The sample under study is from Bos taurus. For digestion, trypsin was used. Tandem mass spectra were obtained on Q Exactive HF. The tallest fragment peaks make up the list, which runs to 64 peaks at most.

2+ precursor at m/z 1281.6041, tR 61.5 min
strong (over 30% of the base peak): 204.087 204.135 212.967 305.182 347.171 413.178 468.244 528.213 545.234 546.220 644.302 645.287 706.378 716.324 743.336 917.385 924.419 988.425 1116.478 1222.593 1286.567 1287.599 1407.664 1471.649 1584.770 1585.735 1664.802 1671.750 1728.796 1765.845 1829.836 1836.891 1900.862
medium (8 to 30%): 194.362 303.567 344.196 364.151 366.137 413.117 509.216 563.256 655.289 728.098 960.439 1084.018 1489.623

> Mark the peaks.
204.135 y2+ | 305.182 y3+ | 468.244 y4+ | 743.336 y7+ | 917.385 y8+ | 988.425 y9+ | 1116.478 y11+ | 1286.567 y13+ | 1471.649 y15+ | 1584.770 y16+ | 1671.750 y17+ | 1728.796 y18+ | 1829.836 y19+ | 1900.862 y20+ | 347.171 b3+ | 563.256 b5+ | 924.419 y9-CH4SO+ | 1222.593 y13-CH4SO+ | 1407.664 y15-CH4SO+ | 1664.802 y18-CH4SO+ | 1765.845 y19-CH4SO+ | 1836.891 y20-CH4SO+ | 545.234 b5-H2O+ | 546.220 b5-NH3+ | 644.302 b6-H2O+ | 645.287 b6-NH3+ | 716.324 b7-NH3+ | 960.439 b10-H2O+ | 364.151 int. FTD

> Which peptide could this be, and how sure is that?
QAFTDVATGSLGQGLGAAC[Propionamide]GM[Oxidation]AYTGK
Confidence: 99%

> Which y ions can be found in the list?
y2, y3, y4, y7, y8, y9, y11, y13, y15, y16, y17, y18, y19 and y20.